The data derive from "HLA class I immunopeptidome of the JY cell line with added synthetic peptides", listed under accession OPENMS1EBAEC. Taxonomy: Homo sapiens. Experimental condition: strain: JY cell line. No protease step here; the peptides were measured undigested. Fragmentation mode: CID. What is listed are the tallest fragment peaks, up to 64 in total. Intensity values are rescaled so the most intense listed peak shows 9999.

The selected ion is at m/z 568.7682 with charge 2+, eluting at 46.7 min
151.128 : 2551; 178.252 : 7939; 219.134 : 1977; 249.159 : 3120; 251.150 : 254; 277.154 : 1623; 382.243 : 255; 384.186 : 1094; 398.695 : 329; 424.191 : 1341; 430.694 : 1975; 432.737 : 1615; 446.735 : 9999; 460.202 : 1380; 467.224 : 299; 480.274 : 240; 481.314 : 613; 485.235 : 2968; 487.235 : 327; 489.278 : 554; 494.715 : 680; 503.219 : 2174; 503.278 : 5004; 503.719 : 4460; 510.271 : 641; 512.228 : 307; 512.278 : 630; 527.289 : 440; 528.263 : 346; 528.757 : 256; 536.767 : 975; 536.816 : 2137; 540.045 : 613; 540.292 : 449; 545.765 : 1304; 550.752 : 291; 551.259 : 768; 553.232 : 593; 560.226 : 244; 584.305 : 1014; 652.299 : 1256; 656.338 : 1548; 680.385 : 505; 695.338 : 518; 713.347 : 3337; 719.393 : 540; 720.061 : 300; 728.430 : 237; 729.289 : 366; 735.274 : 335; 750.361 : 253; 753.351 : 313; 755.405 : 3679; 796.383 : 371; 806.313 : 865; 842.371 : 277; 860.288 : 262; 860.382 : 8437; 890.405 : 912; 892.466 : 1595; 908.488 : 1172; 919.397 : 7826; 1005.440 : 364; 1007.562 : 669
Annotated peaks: 384.186 -> y3; 485.235 -> y4; 584.305 -> y5; 713.347 -> y6; 860.382 -> y7; 430.694 -> y7(2+); 487.235 -> y8(2+); 277.154 -> b2; 424.191 -> b3; 553.232 -> b4; 652.299 -> b5; 753.351 -> b6; 890.405 -> b7; 1005.440 -> b8; 503.219 -> b8(2+); 467.224 -> y4-18; 695.338 -> y6-18; 796.383 -> y7-64; 842.371 -> y7-18; 398.695 -> y7-64(2+); 249.159 -> a2; 536.767 -> prec-64(2+)
Peptide call: YLM(+15.99)EVTHDL 99%
Mods: oxidation on M3; Calculated monoisotopic mass: 1135.5220 Da; Explained intensity: 34%; Backbone bonds with an ion: 8 of 8; Protein match: Leucine--tRNA ligase, cytoplasmic (LARS1, Q9P2J5); Position in protein: 901-909; Stretches of unproven order: none
Likely interfering peptide: RLQEEVHLL, 2+, precursor 568.82. Ions: 382.243 -> y3; 481.314 -> y4; 527.289 -> b4; 656.338 -> b5; 755.405 -> b6; 892.466 -> b7